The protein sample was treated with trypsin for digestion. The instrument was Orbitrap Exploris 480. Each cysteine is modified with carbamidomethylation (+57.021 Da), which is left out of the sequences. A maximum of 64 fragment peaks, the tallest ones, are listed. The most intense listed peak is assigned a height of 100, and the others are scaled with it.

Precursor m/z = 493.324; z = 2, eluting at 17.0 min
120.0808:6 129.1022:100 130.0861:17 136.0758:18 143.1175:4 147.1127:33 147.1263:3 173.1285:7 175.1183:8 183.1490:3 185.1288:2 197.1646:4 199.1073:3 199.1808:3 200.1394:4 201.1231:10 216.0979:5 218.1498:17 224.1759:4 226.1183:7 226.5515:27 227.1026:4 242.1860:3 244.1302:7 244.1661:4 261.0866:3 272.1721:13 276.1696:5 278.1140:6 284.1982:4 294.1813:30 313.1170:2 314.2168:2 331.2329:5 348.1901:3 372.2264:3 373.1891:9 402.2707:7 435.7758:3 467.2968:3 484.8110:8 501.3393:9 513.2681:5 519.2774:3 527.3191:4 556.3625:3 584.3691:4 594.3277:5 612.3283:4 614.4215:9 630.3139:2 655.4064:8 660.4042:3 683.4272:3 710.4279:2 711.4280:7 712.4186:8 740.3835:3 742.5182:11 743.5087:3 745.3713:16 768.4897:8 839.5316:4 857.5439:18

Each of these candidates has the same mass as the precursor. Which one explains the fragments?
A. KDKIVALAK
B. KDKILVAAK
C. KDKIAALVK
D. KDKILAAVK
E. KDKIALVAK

A, sequence KDKIVALAK.

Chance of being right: 99%
Peak labels:
147.1127  y1
218.1498  y2
331.2329  y3
402.2707  y4
501.3393  y5
614.4215  y6
742.5182  y7
857.5439  y8
244.1302  b2
372.2264  b3
584.3691  b5
655.4064  b6
768.4897  b7
839.5316  b8
129.1022  y1-18
130.0861  y1-17
200.1394  y2-18
201.1231  y2-17
226.1183  b2-18
227.1026  b2-17
467.2968  b4-18
484.8110  precursor-17^2
284.1982  internal IVA